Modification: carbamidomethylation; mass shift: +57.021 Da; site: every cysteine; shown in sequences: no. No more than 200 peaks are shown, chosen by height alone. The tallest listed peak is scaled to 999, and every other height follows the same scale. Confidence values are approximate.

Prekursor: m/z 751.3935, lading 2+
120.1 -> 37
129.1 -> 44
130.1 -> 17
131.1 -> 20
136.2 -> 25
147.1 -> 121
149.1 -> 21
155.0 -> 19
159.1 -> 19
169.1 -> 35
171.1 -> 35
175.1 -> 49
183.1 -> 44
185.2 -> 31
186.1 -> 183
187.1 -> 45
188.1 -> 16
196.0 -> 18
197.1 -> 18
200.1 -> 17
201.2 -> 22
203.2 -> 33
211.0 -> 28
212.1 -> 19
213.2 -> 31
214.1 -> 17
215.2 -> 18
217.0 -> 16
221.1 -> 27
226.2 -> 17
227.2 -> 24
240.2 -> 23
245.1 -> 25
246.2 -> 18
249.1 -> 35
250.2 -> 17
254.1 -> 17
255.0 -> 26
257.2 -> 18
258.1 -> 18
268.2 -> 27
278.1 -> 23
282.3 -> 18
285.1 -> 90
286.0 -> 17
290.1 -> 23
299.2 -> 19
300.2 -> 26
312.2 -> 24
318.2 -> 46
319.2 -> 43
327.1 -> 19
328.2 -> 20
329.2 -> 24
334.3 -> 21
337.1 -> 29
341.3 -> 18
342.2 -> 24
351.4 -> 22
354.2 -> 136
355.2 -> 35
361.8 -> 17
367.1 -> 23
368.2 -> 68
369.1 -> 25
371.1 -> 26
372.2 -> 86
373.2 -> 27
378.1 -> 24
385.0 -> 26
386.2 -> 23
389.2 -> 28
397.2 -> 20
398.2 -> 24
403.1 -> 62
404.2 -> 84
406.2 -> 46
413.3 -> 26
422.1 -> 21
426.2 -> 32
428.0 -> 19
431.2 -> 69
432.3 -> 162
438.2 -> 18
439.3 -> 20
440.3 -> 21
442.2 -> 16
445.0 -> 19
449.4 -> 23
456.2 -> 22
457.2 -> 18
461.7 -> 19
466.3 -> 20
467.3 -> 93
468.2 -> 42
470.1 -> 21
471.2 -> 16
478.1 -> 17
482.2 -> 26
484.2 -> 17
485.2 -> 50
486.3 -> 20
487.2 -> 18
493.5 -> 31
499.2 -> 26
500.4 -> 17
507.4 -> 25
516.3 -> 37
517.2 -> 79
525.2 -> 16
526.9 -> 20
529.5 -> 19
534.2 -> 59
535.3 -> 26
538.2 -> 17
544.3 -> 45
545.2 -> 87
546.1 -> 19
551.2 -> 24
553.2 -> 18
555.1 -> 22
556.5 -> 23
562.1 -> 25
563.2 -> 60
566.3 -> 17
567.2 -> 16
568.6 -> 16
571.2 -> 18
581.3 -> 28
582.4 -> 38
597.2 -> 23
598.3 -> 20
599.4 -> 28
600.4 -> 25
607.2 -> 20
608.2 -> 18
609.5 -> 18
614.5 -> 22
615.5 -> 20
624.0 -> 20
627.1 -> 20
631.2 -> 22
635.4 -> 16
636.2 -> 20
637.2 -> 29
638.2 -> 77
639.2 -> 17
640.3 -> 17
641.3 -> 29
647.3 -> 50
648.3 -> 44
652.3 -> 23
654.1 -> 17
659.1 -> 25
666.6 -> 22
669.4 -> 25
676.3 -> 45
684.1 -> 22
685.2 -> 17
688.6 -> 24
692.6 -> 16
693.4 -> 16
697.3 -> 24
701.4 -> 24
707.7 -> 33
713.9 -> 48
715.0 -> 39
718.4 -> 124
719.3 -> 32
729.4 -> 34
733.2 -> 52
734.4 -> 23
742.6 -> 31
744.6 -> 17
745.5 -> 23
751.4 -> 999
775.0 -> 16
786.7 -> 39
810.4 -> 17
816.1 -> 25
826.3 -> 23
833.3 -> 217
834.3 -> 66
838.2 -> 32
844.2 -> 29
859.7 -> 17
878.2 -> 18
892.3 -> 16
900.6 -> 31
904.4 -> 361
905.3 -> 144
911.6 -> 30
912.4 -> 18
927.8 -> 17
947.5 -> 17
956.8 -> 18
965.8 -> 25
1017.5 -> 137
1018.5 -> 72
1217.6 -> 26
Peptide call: ANVSIIADAIQCAR
Confidence in the match: 99%
Elemental formula: C62H108N20O21S
Monoisotopic mass: 1500.7719 Da
Observed mass: 1500.772 Da
Fragment assignments: b2-NH3 = 169.1; y1 = 175.1; b2 = 186.1; b3-NH3 = 268.2; b3 = 285.1; b4-H2O = 354.2; b4 = 372.2; b4 iso1 = 373.2; y3-NH3 = 389.2; y3 = 406.2; b5-H2O = 467.3; b5 = 485.2; b5 iso1 = 486.3; y4-H2O = 516.3; y4-NH3 = 517.2; y4 = 534.2; y4 iso1 = 535.3; b6-NH3 = 581.3; y5 = 647.3; b7 = 669.4; y6-NH3 = 701.4; y6 = 718.4; y6 iso1 = 719.3; precursor-H2O 2+ = 742.6; y7 = 833.3; y7 iso1 = 834.3; y8 = 904.4; y8 iso1 = 905.3; y9 = 1017.5; y9 iso1 = 1018.5

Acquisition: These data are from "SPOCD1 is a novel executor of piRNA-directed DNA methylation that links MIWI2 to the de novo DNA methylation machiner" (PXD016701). Sample origin: Mus musculus. Recorded for this sample: material: foetal testis; time: embryonic day 16.5; genotype: wild type; treatment: benzonase; extract: anti-HA immunoprecipitation. Digestion protease: trypsin. Peptides were fragmented with HCD and the spectra were recorded on Orbitrap Fusion Lumos. Low-resolution MS/MS; allow 0.5 m/z on fragment masses.